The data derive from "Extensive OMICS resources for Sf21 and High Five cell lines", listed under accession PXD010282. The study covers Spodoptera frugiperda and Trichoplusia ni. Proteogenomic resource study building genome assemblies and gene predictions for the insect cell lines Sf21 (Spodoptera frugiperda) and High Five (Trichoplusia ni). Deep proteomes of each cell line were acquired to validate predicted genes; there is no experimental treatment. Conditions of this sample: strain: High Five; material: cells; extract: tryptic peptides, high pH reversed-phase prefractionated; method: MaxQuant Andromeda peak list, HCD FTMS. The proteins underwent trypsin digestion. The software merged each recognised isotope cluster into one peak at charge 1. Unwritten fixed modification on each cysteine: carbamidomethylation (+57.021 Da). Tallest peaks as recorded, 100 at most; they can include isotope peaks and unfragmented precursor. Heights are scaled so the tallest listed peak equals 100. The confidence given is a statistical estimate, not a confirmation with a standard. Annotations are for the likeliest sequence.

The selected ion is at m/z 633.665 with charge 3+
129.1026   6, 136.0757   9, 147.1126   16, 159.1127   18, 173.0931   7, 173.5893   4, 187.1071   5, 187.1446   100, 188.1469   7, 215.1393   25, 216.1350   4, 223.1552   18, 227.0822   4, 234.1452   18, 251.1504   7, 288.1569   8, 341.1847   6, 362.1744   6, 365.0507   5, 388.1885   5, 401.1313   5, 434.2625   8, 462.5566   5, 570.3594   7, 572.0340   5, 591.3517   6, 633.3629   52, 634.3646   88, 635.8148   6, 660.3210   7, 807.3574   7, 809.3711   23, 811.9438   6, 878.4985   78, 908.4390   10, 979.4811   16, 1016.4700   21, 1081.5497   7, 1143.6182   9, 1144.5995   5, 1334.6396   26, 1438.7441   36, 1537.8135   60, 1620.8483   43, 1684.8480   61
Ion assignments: 129.1026 y(1)-H2O; 136.0757 Y immonium; 147.1126 y(1); 159.1127 int. VS-CO; 187.1071 int. VS; 187.1446 a(2); 188.1469 a(2) 13C; 215.1393 b(2); 216.1350 y(2)-H2O; 234.1452 y(2); 288.1569 int. TVS; 362.1744 b(3); 434.2625 y(4); 878.4985 y(8); 1143.6182 y(10); 1334.6396 b(12)-H2O; 1438.7441 y(13); 1537.8135 y(14); 1620.8483 y(15)-CH4SO; 1684.8480 y(15)
Rank 1: TLM(ox)VGTHHQPYALTVSK (almost certain)
Modifications: oxidation on M3
Elemental formula: C84H135N23O25S
Theoretical neutral mass: 1897.9720 Da
Cleavages seen: 8 of 16